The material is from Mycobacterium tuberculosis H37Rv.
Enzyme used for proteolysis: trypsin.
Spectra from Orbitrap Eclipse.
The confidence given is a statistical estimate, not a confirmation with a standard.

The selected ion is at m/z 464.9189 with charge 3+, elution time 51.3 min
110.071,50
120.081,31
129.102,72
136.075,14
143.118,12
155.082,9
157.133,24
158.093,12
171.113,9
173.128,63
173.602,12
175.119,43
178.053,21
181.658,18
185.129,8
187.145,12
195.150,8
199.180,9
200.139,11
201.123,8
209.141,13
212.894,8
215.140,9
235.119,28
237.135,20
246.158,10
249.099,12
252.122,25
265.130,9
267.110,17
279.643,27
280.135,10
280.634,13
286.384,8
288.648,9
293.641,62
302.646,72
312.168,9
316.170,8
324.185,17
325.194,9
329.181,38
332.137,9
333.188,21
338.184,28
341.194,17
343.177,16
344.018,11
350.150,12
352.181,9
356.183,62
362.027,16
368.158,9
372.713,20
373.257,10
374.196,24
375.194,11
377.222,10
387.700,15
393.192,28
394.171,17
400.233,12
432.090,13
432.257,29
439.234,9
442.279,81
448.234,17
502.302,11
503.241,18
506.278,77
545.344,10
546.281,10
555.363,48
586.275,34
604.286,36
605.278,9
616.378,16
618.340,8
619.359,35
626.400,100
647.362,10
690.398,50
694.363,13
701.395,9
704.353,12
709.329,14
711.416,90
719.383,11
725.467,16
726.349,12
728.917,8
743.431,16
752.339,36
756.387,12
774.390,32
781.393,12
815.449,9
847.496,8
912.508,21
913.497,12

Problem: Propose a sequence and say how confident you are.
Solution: HVHETVAILM(ox)AR
ID confidence: 0.99

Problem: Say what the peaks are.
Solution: y1 175.12, y2 246.16, y3 393.19, y4 506.28, y5 619.36, y6 690.40, b2 237.14, b3 374.20, b4 503.24, b4^2+ 252.12, b5 604.29, b5^2+ 302.65, b6^2+ 352.18, b7 774.39, b7^2+ 387.70, y1-NH3 158.09, y4-CH4SO 442.28, y5-CH4SO 555.36, y6-CH4SO 626.40, y7-CH4SO 725.47, b3-H2O 356.18, b5-H2O 586.28, b5-H2O^2+ 293.64, b6-H2O^2+ 343.18, b7-H2O 756.39, a2 209.14, HET internal 368.16, Imm-H 110.07

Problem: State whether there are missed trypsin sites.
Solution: Missed sites: 0.

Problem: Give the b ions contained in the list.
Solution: b2, b3, b4, b5, b6 and b7.